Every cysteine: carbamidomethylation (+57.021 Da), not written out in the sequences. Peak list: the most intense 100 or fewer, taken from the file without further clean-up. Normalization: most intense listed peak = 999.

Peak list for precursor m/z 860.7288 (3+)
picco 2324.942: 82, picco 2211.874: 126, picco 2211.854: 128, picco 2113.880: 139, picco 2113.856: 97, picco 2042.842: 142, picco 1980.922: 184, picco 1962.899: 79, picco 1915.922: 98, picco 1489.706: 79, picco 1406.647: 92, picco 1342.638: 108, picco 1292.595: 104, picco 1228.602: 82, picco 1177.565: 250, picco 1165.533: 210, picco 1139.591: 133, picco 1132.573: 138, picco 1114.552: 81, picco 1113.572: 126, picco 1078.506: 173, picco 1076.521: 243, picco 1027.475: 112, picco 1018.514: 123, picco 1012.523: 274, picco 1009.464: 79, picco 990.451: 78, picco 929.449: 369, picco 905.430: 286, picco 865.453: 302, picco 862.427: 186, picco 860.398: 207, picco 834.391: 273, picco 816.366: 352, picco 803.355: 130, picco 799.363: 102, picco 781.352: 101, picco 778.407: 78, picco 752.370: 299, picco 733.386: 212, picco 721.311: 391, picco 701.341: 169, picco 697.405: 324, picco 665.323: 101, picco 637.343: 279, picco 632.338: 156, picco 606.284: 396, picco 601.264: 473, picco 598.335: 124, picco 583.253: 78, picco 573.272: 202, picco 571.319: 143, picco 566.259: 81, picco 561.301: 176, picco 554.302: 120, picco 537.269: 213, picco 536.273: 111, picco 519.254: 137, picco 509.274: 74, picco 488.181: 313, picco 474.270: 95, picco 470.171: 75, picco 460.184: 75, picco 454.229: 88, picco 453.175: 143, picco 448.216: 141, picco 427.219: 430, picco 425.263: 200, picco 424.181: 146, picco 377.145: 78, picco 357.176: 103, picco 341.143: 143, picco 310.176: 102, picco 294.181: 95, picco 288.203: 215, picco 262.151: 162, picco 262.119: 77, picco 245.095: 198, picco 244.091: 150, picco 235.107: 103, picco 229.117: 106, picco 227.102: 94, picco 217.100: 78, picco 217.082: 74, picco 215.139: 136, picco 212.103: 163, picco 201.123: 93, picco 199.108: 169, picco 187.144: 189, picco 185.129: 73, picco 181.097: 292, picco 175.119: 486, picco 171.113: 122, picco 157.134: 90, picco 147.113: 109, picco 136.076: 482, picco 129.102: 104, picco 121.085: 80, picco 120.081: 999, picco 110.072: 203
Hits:
* M[Oxidation]PNEIPTLDFNDTFLDM[Oxidation]EHLR [firm]
Chemical formula: C112H170N28O38S2 | Monoisotopic mass: 2579.1672 Da | Backbone bonds with an ion: 16 of 20 | Measured neutral mass: 2579.165 Da
Interpreted peaks:
- y1, 175.119
- y2, 288.203
- y3, 425.263
- y4, 554.302
- y5, 701.341
- y6, 816.366
- y7, 929.449
- y8, 1076.521
- y9, 1177.565
- y10, 1292.595
- y11, 1406.647
- b2, 245.095
- b4, 488.181
- b5, 601.264
- b7, 799.363
- b9, 1027.475
- y5-CH4SO, 637.343
- y6-CH4SO, 752.370
- y7-CH4SO, 865.453
- y8-CH4SO, 1012.523
- y9-CH4SO, 1113.572
- y10-CH4SO, 1228.602
- y11-CH4SO, 1342.638
- y12-CH4SO, 1489.706
- y16-CH4SO, 1915.922
- y16-NH3, 1962.899
- b2-CH4SO, 181.097
- b4-CH4SO, 424.181
- b4-H2O, 470.171
- b5-CH4SO, 537.269
- b5-H2O, 583.253
- b7-H2O, 781.352
- b9-H2O, 1009.464
- a2, 217.100
- a4, 460.184
- a5, 573.272
- PNE internal, 341.143
- NEI internal, 357.176
- DFN internal, 377.145
- PTLD internal, 427.219
- PNEI internal, 454.229
- imm H, 110.072
- imm F, 120.081
- imm F iso1, 121.085

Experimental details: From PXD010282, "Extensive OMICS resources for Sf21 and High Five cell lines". The study covers Spodoptera frugiperda and Trichoplusia ni. The sample: strain: Sf21; material: cells; extract: tryptic peptides, high pH reversed-phase prefractionated; method: MaxQuant Andromeda peak list, HCD FTMS. Digest: trypsin. Fragments with a clear isotope pattern were recalculated as singly charged ions.